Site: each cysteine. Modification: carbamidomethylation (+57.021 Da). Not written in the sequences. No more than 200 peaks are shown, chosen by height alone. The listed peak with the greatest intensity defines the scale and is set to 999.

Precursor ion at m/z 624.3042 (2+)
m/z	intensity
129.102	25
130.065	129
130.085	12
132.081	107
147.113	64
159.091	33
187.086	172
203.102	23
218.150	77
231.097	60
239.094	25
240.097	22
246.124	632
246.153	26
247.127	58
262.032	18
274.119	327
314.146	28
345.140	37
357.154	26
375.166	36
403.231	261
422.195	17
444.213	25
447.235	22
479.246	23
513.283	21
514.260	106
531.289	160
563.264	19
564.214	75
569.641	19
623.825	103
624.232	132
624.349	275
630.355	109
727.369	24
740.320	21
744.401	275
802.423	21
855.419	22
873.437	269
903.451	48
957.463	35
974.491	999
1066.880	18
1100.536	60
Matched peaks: 147.113 y1+ +K | 218.150 y2+ +A | 403.231 y4+ +GQ | 531.289 y5+ +Q | 630.355 y6+ +V | 744.401 y7+ +N | 873.437 y8+ +E | 974.491 y9+ +T | 274.119 b2+ +SW | 375.166 b3+ +T | 129.102 y1-H2O+ | 130.085 y1-NH3+ | 514.260 y5-NH3+ | 727.369 y7-NH3+ | 957.463 y9-NH3+ | 357.154 b3-H2O+ | 246.124 a2+ | 203.102 internal-TE-CO | 231.097 internal-TE | 314.146 internal-QGQ | 345.140 internal-TEN | 159.091 imm. W | 247.127 a2+ 13C
Possible peptides:
* SWTENVQGQAK (99%)
Modifications: none | Elemental formula: C53H82N16O19 | Calculated monoisotopic mass: 1246.5942 Da | Bonds covered: 8 of 10 | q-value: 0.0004 | Measured neutral mass: 1246.594 Da | Residues whose order the peaks leave open: S1-W2, G8-Q9

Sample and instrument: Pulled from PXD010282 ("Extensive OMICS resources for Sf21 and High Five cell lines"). Species in the dataset: Spodoptera frugiperda and Trichoplusia ni. Sample conditions: strain: High Five; material: cells; extract: tryptic peptides, high pH reversed-phase prefractionated; method: MaxQuant Andromeda peak list, HCD FTMS. Protein cleavage by trypsin. Fragment m/z values are singly charged equivalents where a charge could be assigned, and as recorded otherwise.